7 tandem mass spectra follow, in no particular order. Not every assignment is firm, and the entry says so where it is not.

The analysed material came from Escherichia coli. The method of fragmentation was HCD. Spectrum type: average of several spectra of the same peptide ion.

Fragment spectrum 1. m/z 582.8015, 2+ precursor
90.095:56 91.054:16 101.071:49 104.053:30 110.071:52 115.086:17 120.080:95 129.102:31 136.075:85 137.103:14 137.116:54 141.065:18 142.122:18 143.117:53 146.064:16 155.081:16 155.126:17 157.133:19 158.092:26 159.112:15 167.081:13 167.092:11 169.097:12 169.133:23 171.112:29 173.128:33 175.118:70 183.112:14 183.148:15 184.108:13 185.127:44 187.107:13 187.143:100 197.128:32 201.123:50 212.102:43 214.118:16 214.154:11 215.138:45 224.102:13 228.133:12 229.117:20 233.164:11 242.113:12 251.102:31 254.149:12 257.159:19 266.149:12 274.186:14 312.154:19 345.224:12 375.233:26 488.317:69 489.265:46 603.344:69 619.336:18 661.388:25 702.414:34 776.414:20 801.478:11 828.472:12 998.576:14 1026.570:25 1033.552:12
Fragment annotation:
185.127,y1 +R(+10)
661.388,y5
776.414,y6 +D
1033.552,y9 +SGI
104.053,imm. M
136.075,imm. Y
Candidates:
#1 MSGIDSYLLR(+10) | fairly confident
Calculated mass: 1163.5884 Da; Backbone bonds with an ion: 4 of 9; Stretches of unproven order: S2-I4, S6-L9

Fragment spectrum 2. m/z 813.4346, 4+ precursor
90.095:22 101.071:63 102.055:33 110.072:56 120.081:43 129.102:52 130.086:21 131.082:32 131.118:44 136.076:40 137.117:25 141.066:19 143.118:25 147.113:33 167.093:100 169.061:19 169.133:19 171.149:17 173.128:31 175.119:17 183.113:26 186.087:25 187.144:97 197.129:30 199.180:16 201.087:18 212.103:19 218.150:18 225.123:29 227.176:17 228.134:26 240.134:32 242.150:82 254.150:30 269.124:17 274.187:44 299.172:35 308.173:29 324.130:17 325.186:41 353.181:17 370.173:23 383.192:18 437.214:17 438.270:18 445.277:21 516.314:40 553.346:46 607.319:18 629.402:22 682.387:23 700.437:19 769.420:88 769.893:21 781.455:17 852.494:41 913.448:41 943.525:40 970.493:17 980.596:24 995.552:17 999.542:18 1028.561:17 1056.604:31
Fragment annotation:
147.113,y1 +K
553.346,y4 +H(cam)LV
682.387,y5 +E
228.134,y5^3
781.455,y6 +V
852.494,y7 +A
980.596,y8 +K
769.893,y13^2
913.448,y16^2 +SAE
242.150,b2 +LQ
129.102,y1-H2O
130.086,y1-NH3
225.123,b2-NH3
325.186,b3-H2O
438.270,b4-H2O
995.552,b10-H2O
437.214,internal EH(cam)L
101.071,imm. Q
102.055,imm. E
110.072,imm. H
Candidates:
#1 LQTLGLTQGTVVTISAEGEDEQKAVEH(cam)LVK | fairly confident
Calculated mass: 3249.7093 Da; Backbone bonds with an ion: 9 of 29; Stretches of unproven order: L1-Q2, T3-I14, S15-E17, G18-Q22, H27-V29

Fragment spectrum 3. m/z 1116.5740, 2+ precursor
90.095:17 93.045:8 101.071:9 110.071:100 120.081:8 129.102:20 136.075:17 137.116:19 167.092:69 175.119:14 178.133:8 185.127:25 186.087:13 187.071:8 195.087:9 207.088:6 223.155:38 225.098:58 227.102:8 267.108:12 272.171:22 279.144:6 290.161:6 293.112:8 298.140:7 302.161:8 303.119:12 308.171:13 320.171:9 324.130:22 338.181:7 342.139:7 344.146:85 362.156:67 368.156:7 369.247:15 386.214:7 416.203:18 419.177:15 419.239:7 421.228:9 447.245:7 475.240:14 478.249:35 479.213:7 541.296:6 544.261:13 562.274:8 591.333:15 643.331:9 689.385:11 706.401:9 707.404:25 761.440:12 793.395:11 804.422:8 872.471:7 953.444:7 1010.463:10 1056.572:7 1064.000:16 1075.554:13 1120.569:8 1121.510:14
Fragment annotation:
225.098,b2 +SH
362.156,b3 +H
475.240,b4 +I
562.274,b5 +S
953.444,b8 +VYE
129.102,y1-H2O
207.088,b2-H2O
344.146,b3-H2O
544.261,b5-H2O
643.331,b6-H2O
447.245,a4
320.171,internal HIS-H2O
338.181,internal HIS
479.213,internal SVYE
101.071,imm. Q
110.071,imm. H
136.075,imm. Y
Candidates:
#1 SHHISVYEIVGEQGLLH(cam)EK | tentative
#2 SHHISVYEIVGEQGLLHE(cam)K | doubtful
#3 SHHISVYEIVGE(cam)QGLLHEK | doubtful
#4 SHHISVYE(cam)IVGEQGLLHEK | doubtful
Too few site-determining ions to place the modification firmly.

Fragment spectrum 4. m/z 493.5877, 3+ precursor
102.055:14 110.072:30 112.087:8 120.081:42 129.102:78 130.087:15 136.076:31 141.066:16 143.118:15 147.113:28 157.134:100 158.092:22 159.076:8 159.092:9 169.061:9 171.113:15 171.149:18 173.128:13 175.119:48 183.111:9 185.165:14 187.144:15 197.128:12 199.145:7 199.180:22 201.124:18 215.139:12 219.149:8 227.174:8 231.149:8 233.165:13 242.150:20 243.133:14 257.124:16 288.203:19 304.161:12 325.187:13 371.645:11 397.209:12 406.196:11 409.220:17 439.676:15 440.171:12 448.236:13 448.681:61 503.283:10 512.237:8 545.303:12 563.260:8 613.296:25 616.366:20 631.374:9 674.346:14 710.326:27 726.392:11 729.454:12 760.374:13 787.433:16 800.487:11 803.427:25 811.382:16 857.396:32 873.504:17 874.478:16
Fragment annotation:
147.113,y1 +K
397.209,y3 +SY
512.237,y4 +N(deam)
811.382,y7 +PTT
406.196,y7^2
129.102,y1-H2O
130.087,y1-NH3
157.134,a2
136.076,imm. Y
Candidates:
#1 AINALANPTTN(deam)SYK | fairly confident
Calculated mass: 1477.7413 Da; Backbone bonds with an ion: 4 of 13; Stretches of unproven order: A1-N7, P8-T10, S12-Y13

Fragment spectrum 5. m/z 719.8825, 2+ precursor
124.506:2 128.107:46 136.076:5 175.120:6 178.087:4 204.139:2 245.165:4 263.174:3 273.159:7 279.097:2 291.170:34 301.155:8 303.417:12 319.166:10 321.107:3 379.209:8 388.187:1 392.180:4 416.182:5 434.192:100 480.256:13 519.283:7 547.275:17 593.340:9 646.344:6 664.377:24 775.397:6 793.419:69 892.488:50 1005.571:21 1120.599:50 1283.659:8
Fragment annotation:
175.120,y1 +R
379.209,y3 +GF
480.256,y4 +T
593.340,y5 +I
664.377,y6 +A
793.419,y7 +E
892.488,y8 +V
1005.571,y9 +L
1120.599,y10 +D
1283.659,y11 +Y
319.166,b2 +(ac)-IY
434.192,b3 +D
547.275,b4 +L
646.344,b5 +V
301.155,b2-H2O
416.182,b3-H2O
128.107,a1
291.170,a2
519.283,a4
279.097,internal YD
392.180,internal YDL
136.076,imm. Y
Candidates:
#1 (ac)-IYDLVEAITGFR | confident
Calculated mass: 1437.7504 Da; Backbone bonds with an ion: 10 of 11; Stretches of unproven order: G10-F11

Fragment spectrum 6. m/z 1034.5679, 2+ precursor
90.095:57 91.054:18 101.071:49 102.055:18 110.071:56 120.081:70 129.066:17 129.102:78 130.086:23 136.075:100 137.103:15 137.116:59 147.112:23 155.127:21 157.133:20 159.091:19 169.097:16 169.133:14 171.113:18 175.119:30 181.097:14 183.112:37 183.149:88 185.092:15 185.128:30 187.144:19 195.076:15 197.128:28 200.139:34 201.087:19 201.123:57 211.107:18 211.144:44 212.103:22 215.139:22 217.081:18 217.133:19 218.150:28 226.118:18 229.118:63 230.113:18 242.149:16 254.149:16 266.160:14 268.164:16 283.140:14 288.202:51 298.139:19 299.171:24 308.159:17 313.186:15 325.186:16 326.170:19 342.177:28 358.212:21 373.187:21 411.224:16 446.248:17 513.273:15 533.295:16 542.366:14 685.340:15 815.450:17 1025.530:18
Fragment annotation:
147.112,y1 +K
218.150,y2 +A
533.295,y5 +SEV
185.128,b2 +AL
299.171,b3 +N
129.102,y1-H2O
130.086,y1-NH3
200.139,y2-H2O
201.123,y2-NH3
157.133,a2
101.071,imm. Q
102.055,imm. E
Candidates:
#1 ALNLQDK(ac)QAIVAEVSEVAK | leaning
#2 ALNLQDKQAIVAEVSEVAK(ac) | doubtful
Too few site-determining ions to place the modification firmly.

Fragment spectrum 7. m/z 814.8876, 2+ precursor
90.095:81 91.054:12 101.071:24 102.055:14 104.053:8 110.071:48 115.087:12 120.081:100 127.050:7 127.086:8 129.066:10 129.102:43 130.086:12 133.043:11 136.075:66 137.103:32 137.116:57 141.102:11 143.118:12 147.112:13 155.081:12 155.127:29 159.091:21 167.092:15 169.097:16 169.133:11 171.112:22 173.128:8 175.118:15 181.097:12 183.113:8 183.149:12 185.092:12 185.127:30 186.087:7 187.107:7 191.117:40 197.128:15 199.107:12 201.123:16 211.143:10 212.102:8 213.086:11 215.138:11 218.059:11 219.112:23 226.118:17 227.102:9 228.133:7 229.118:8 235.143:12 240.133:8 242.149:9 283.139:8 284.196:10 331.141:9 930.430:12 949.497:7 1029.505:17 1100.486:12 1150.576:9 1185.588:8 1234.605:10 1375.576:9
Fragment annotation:
155.127,y1 +K(+8)
1150.576,y10
219.112,b2 +AF
1100.486,b9
1375.576,b12 +MSG
137.116,y1-H2O
191.117,a2
102.055,imm. E
104.053,imm. M
120.081,imm. F
159.091,imm. W
Candidates:
#1 AFEMGWR(+10)PDMSGVK(+8) | fairly confident
Calculated mass: 1627.7606 Da; Backbone bonds with an ion: 5 of 13; Stretches of unproven order: A1-F2, E3-M4, G5-D9, M10-G12